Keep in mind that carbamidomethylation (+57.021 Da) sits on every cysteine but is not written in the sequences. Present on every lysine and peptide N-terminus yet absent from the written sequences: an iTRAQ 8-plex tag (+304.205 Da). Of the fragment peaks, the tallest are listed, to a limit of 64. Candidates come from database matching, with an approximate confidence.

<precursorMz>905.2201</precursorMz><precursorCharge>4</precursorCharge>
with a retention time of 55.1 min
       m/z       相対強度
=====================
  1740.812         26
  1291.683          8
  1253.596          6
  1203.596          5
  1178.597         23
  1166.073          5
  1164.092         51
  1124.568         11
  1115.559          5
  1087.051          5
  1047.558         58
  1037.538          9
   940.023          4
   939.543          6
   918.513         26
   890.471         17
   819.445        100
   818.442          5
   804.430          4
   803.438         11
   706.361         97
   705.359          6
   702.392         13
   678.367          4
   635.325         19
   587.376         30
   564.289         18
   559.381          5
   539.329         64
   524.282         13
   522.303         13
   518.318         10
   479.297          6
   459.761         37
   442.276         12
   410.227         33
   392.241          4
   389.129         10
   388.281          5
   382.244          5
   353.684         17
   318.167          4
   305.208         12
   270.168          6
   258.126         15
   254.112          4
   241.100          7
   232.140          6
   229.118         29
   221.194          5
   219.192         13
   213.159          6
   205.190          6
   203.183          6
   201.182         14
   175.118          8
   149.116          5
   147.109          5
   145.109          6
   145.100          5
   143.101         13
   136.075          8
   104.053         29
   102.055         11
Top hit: SGDAAIVEMIPGKPMCVESFSTYPPLGR
Certainty: secure
Mods: only the fixed ones
Precursor error: -1.1 ppm
Matched intensity: 73%
Protein match: Elongation factor 1-alpha (EF-1a, F8QMS8)
Position in protein: 383-410
Taxon: Ctenopharyngodon idella
Residues the ladder does not order: G2-D3, P14-V17, P25-L26
Explained peaks:
819.445: b6
706.361: b5
539.329: y5
1047.558: b8
1164.092: y18(2+)
587.376: int PGK
229.118: int VE
104.053: immonium M
918.513: b7
1740.812: y15
1178.597: b9
635.325: b4
564.289: b3
890.471: y8
522.303: y5-17
702.392: y6
442.276: y4
1124.568: y10
803.438: y7
102.055: immonium E
389.129: int PMC
1037.538: y9
1291.683: b10
136.075: immonium Y
175.118: y1
939.543: b13(2+)
1253.596: y11
213.159: int IV
232.140: y2
270.168: y5(2+)
1087.051: y16(2+)
1115.559: y17(2+)
392.241: b1
678.367: a5

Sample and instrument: Enzymatic digestion was performed using trypsin. Recorded on Q Exactive.